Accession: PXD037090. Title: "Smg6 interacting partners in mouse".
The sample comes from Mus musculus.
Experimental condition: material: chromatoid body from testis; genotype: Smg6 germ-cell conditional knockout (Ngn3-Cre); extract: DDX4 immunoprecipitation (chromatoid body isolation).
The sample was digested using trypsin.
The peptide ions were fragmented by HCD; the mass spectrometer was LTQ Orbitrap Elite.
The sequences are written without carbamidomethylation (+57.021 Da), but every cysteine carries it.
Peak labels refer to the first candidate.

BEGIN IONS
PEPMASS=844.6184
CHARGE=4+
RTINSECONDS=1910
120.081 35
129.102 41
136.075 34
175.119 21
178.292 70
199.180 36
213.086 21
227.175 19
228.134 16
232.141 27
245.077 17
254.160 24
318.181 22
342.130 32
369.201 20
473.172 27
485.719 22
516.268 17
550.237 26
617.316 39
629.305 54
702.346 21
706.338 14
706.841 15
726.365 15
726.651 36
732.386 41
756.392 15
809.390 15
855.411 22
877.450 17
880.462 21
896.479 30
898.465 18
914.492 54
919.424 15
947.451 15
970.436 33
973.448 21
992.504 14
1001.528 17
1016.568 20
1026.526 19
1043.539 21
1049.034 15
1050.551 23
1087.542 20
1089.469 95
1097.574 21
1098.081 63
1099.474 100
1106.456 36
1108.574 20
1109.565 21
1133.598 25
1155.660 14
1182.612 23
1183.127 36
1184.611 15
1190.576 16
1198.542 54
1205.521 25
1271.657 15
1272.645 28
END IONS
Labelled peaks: F immonium (120.081), Y immonium (136.075), y1 (175.119), int(PD) (213.086), y2 (232.141), int(ED) (245.077), b2 (254.160), int(DPE) (342.130), y3 (369.201), int(PDEM) (473.172), b8 2+ (485.719), y4 (516.268), b9 2+ (550.237), b5 (629.305), y5 (702.346), b6 (726.365), y17 3+ (726.651), b7 (855.411), b8 (970.436), y17 2+ (1089.469), b9 (1099.474), y8 (1106.456), b10 (1198.542), y9 (1205.521)
Possible peptides:
1) RPYPDPEDEVPDEMIQCVVCEDWFHGR - high
Chemical formula: C146H211N39O48S3
Calculated mass: 3374.4431 Da
Cleavages seen: 14 of 26
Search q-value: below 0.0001
Source protein: Putative E3 ubiquitin-protein ligase UBR7 (Ubr7, Q8BU04)
Order taken from the database: R1-P2, Y3-D5, P11-V18, C20-D22